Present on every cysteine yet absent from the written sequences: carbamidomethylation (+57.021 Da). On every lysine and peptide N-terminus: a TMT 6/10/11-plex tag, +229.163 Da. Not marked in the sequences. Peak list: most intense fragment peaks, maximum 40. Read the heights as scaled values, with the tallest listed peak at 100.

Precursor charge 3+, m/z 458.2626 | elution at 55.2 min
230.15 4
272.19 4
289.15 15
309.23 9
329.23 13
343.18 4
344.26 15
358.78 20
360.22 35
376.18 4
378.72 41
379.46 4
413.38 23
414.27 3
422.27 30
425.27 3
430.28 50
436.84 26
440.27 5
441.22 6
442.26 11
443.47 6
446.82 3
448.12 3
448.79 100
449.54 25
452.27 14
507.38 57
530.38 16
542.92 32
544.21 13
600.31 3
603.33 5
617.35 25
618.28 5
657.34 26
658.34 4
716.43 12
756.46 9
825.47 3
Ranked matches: {"DQAIVSAVANR": "99%"}
Mods: only the fixed ones; Share of listed intensity explained: 76%; Backbone bonds with an ion: 7 of 10; Protein match: DNA-directed RNA polymerase III subunit RPC3 (POLR3C, Q9BUI4); Protein's organism: Homo sapiens; Observed mass: 1371.766 Da; Stretches of unproven order: D1-A3, N10-R11
Peaks accounted for:
230.15  y4 2+
272.19  y2-NH3
289.15  y2
309.23  y6 2+
329.23  b4 2+
343.18  y3-NH3
358.78  y7 2+
360.22  y3
378.72  b5 2+
413.38  b6-H2O 2+
422.27  b6 2+
441.22  y4-H2O
448.79  b7-H2O 2+
452.27  precursor-H2O 3+
507.38  b8 2+
530.38  y5
542.92  b9 2+
544.21  b3
617.35  y6
618.28  y6 13C
657.34  b4
658.34  b4 13C
716.43  y7
756.46  b5
825.47  b6-H2O

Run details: Sample source (organism): Homo sapiens. Digestion enzyme: trypsin. Acquisition: CID on Orbitrap Fusion Lumos. Fragment tolerance: 0.5 m/z.